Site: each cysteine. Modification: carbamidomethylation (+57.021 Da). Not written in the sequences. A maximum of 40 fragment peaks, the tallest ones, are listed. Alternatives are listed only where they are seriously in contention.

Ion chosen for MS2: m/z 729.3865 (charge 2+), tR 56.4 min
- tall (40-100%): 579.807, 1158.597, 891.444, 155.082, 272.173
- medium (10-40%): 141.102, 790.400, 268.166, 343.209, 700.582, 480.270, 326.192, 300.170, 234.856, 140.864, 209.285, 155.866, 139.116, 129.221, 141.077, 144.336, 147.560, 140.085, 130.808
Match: LWPGLTFYHAPR
Conf.: high, 99%
Modified residues: none
Theoretical neutral mass: 1456.7616 Da
Explained intensity: 69%
Bonds covered: 6 of 11
Source protein: Radial spoke head protein 9 homolog (RSPH9, Q9H1X1)
Location: 243-254
Observed mass: 1456.758 Da
Stretches of unproven order: L1-W2, P3-L5, F7-Y8, P11-R12
Peak identities: {"155.082": "internal PG", "268.166": "internal PGL", "272.173": "y2+", "300.170": "b2+", "343.209": "y3+", "480.270": "y4+", "579.807": "y10++", "790.400": "y6+", "891.444": "y7+", "1158.597": "y10+"}

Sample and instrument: This one is from Homo sapiens. The experiment used HCD for fragmentation.